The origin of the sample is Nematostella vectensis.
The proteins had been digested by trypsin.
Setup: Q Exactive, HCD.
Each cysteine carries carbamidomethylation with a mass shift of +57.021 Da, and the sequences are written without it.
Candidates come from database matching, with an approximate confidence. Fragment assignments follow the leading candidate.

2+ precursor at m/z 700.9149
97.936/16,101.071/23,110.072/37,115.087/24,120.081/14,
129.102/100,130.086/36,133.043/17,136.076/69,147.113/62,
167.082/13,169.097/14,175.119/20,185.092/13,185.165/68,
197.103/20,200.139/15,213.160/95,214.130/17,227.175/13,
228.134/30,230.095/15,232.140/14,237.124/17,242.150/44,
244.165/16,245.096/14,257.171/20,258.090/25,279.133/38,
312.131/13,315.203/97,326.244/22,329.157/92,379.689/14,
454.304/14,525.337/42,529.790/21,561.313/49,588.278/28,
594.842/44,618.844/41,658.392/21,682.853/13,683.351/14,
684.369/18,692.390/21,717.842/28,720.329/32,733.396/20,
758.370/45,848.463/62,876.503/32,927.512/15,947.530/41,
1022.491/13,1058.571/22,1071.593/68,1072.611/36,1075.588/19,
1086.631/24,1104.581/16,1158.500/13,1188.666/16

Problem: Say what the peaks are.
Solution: y1 +K at 147.113, y3 +PA at 315.203, y5 +PL at 525.337, y8 +GHE at 848.463, y9 +V at 947.530, y10 +Q at 1075.588, y11 +I at 1188.666, y11 2+ at 594.842, b2 +VL at 213.160, b3 +I at 326.244, b4 +Q at 454.304, b10 at 1086.631, y1-H2O at 129.102, y1-NH3 at 130.086, y2-H2O at 200.139, y10-NH3 at 1058.571, y10-NH3 2+ at 529.790, a2 at 185.165, imm. Q at 101.071, imm. H at 110.072

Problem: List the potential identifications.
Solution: VLIQVGHEPLPAK (99%)

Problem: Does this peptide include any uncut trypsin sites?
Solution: No, none.

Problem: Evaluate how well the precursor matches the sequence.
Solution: Computed m/z 700.9166, giving -2.5 ppm error.